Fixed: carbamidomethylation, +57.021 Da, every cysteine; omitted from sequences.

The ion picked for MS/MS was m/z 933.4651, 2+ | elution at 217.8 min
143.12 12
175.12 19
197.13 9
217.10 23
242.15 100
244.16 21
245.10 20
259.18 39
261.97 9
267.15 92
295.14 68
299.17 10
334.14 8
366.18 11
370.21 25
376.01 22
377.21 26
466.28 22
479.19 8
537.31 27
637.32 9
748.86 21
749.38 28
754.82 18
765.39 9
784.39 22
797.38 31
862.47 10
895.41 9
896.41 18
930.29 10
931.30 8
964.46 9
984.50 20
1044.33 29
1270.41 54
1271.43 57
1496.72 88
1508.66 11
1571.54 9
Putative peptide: AGLQPSNDVTVFYETPK
Chance of being right: 90%
Modifications: none
Elemental formula: C84H128N20O28
Calculated monoisotopic mass: 1864.9207 Da
Share of listed intensity explained: 30%
Backbone bonds with an ion: 6 of 16
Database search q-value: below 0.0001
Observed mass: 1864.916 Da
Stretches of unproven order: A1-L3, P5-V9, T10-V11, Y13-T15, P16-K17
Labelled peaks:
| m/z | ion |
|---|---|
| 242.15 | b3 |
| 1496.72 | y13 |
| 370.21 | b4 |
| 784.39 | y6 |
| 748.86 | y13^2 |
| 244.16 | y2 |
| 984.50 | y8 |
| 299.17 | internal GLQ |
| 637.32 | y5 |

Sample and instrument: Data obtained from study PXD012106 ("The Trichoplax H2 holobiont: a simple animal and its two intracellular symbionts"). Sampled organism(s): Trichoplax sp. H2. The enzyme used for digestion was trypsin. Peptides were fragmented with HCD and the spectra were recorded on Q Exactive.